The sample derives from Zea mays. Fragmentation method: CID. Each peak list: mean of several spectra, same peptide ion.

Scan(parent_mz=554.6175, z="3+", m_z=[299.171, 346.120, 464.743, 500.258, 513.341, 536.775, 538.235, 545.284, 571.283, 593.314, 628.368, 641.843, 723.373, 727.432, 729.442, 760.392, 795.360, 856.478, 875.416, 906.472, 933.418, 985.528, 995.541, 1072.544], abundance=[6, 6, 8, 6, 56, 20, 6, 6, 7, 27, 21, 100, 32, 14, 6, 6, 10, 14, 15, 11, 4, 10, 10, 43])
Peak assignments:
ion	m/z
internal SEE	346.120
y4	513.341
y9++	536.775
y10++	593.314
y5	628.368
y11++	641.843
y12++	723.373
y6	727.432
y7	856.478
y9	1072.544
Leading candidate: SEYPLSEEVDPIKR, probability 0.99
Molecular formula: C73H116N18O26; Bond coverage: 8 of 13; Order not shown by the fragments: S1-E2, S6-E7, P11-R14